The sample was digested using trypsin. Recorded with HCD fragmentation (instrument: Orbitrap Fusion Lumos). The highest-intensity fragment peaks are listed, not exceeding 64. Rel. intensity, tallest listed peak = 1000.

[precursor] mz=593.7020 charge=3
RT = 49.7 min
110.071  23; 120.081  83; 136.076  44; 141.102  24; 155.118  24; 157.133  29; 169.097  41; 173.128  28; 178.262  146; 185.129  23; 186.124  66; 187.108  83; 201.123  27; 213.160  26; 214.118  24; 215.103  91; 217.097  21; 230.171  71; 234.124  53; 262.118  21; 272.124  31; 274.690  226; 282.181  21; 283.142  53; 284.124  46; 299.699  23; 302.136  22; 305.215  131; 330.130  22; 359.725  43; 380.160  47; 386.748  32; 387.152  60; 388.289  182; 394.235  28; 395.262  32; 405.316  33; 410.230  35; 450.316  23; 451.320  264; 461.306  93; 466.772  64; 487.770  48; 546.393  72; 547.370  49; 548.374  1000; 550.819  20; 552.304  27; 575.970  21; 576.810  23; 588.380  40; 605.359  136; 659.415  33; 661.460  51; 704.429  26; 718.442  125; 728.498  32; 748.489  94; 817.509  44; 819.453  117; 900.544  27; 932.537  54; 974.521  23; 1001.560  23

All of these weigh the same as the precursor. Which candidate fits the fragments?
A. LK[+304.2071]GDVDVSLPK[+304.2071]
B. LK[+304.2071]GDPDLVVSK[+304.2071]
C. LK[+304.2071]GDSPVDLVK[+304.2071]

LK[+304.2071]GDVDVSLPK[+304.2071], labeled A.

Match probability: 99%
Assignments: 451.320 y1; 548.374 y2; 274.690 y2²⁺; 661.460 y3; 748.489 y4; 546.393 b2; 718.442 b4; 359.725 b4²⁺; 817.509 b5; 932.537 b6; 466.772 b6²⁺; 550.819 b8-H2O²⁺; 169.097 int. VS-H2O; 173.128 int. SL-CO; 187.108 int. VS; 201.123 int. SL; 215.103 int. DV; 272.124 int. GDV; 284.124 int. DVS-H2O; 302.136 int. DVS; 330.130 int. DVD; 387.152 int. GDVD; 605.359 int. K[+304.2071]GD; 704.429 int. K[+304.2071]GDV; 305.215 whole tag